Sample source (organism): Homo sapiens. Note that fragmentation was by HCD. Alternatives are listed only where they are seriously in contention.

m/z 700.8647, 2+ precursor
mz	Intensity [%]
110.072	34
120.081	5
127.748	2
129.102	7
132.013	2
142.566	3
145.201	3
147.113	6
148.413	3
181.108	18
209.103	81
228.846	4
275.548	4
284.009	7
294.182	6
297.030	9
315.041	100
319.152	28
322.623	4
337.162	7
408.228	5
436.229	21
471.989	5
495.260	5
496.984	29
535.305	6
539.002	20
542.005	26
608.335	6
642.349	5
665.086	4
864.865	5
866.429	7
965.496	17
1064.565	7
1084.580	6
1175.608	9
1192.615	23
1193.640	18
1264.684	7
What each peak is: 147.113 (y1) | 294.182 (y2) | 408.228 (y3) | 495.260 (y4) | 608.335 (y5) | 866.429 (y7) | 965.496 (y8) | 1064.565 (y9) | 1192.615 (y10) | 209.103 (b2) | 337.162 (b3) | 436.229 (b4) | 535.305 (b5) | 129.102 (y1-H2O) | 1175.608 (y10-NH3) | 319.152 (b3-H2O) | 181.108 (a2) | 110.072 (immonium H) | 120.081 (immonium F)
ID: HAQVVEELSNFK (prob. 0.99)
Precursor mass error: +3.8 ppm | Explained intensity: 53% | Cleavages seen: 9 of 11 | Protein match: E3 SUMO-protein ligase ZBED1 (ZBED1, O96006) | Residues: 565-576 | Order not shown by the fragments: H1-A2